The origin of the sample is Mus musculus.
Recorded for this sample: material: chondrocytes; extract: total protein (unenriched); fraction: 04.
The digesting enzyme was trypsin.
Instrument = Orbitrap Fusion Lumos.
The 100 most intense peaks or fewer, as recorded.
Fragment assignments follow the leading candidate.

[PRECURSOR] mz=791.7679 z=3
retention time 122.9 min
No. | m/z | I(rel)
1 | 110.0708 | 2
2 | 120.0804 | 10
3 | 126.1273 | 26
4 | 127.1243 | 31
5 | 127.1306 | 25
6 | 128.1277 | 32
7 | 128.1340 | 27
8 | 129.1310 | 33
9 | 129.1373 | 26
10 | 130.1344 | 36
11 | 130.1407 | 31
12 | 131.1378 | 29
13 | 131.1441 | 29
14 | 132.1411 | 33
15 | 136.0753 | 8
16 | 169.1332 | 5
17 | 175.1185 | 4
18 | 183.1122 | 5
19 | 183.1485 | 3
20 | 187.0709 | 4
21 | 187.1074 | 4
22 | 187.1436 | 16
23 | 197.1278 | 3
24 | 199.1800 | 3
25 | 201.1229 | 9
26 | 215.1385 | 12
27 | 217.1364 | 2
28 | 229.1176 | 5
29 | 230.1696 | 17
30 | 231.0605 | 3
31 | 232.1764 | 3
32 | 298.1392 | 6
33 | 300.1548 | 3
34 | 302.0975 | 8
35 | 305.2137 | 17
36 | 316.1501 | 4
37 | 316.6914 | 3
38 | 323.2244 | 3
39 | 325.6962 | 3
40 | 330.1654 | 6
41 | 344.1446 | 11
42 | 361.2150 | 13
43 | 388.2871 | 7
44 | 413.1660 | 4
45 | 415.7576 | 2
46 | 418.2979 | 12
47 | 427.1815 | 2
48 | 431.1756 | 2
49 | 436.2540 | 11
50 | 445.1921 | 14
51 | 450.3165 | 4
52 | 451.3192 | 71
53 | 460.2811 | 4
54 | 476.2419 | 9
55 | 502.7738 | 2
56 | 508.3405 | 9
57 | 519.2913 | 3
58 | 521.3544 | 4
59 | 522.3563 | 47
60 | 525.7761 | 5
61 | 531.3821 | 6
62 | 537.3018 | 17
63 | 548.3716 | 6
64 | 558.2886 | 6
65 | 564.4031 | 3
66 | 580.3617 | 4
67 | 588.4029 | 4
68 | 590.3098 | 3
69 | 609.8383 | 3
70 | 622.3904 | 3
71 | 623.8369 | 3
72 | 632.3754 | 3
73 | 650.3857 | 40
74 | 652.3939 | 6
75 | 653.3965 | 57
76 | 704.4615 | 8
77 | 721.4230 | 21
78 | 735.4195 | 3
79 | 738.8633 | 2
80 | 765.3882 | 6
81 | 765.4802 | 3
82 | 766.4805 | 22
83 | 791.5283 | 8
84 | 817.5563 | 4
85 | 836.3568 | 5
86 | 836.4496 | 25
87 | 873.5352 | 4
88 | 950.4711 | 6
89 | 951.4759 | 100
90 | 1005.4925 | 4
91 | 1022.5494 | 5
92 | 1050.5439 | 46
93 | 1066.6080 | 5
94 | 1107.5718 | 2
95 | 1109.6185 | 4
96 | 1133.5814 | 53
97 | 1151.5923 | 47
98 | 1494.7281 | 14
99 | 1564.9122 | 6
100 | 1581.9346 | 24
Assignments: y1 451.3192, y2 522.3563, y3 653.3965, y4 766.4805, y7 1109.6185, b1 436.2540, b2 537.3018, b3 650.3857, b4 721.4230, b5 836.4496, b6 951.4759, b7 1050.5439, b8 1151.5923, b11 1494.7281, b2-18 519.2913, b3-18 632.3754, b8-18 1133.5814, a3 622.3904, a7 1022.5494, int. VT-18 183.1122, int. AD 187.0709, int. TL-28 187.1436, int. TL-18 197.1278, int. VT 201.1229, int. TL 215.1385, int. LD 229.1176, int. DD 231.0605, int. DVT-18 298.1392, int. LAD 300.1548, int. ADD 302.0975, int. DVT 316.1501, int. TLD 330.1654, int. LDD 344.1446, int. DDVT 431.1756, int. TLDD 445.1921, cleaved tag 305.2137, tag reporter 126.1273, tag reporter 127.1243, tag reporter 127.1306, tag reporter 128.1277, tag reporter 128.1340, tag reporter 129.1310, tag reporter 129.1373, tag reporter 130.1344, tag reporter 130.1407, tag reporter 131.1378, tag reporter 131.1441, tag reporter 132.1411
Likeliest peptide: [+304.2071]-MTLADDVTLDDLIMAK[+304.2071]
Reliability: very strong, 99%
Mods: a TMTpro tag on the N-terminus and a TMTpro tag on K16
Calculated mass: 2372.2828 Da
Explained intensity: 79%
Backbone bonds with an ion: 14 of 15
Protein match: 26S proteasome regulatory subunit 4 (Psmc1, P62192)
Residues: 372-387
Taxon: Mus musculus
Neutral mass: 2372.282 Da
Residues whose order the peaks leave open: none